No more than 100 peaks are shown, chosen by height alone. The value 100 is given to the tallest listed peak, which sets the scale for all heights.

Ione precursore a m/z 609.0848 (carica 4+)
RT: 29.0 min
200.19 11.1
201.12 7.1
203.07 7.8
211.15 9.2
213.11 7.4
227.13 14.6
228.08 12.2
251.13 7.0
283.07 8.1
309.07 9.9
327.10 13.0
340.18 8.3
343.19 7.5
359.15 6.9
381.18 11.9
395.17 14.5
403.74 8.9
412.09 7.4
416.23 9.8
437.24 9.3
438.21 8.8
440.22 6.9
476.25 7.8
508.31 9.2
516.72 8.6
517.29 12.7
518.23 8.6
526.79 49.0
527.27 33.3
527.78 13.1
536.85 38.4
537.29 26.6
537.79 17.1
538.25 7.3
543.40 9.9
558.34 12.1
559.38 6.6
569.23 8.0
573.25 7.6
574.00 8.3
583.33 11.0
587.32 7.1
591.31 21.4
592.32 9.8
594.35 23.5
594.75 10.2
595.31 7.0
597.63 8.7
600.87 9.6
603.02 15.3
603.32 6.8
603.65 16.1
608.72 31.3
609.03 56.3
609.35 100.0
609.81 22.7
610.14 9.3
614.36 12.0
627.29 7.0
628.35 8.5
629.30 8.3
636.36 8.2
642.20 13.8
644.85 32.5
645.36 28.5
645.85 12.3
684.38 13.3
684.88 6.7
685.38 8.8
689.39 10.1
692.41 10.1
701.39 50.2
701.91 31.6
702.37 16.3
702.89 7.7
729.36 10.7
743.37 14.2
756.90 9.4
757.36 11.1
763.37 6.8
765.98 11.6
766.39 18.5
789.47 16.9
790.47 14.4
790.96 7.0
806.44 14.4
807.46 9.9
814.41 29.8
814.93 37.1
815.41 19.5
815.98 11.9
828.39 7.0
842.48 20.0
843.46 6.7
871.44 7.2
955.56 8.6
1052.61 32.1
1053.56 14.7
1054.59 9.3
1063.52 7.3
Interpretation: KKIHNANPELTDGQIQAMLRR - 0.99
Modified residues: none
Elemental formula: C103H177N35O31S
Calculated monoisotopic mass: 2432.3070 Da
Error: +1.3 ppm
Explained intensity: 17%
Bonds covered: 7 of 20
Protein: Acetyl-CoA carboxylase 1 (ACACA, Q13085)
Residues: 2230-2250
Protein's organism: Homo sapiens
Stretches of unproven order: K1-A6, G13-R21
Interpreted peaks: b7^2 (403.74), y9^2 (536.85), b10^2 (573.25), y10^2 (594.35), y11^2 (644.85), b6 (692.41), y12^2 (701.39), y13^2 (766.39), b7 (806.44), y14^2 (814.93), y15^2 (871.44)

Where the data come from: Organism of origin: Homo sapiens. Sample details: strain: HEK293A; material: cells; genotype: co-transfected NTD-RRP1B and CTD-PP1g split TurboID; treatment: biotin labeling; time: 4 h biotin labeling; extract: streptavidin affinity purification, on-bead digestion. Protease: trypsin. Spectra were acquired by HCD fragmentation; the instrument was LTQ Orbitrap. Expect fragment mass errors of up to 0.5 m/z.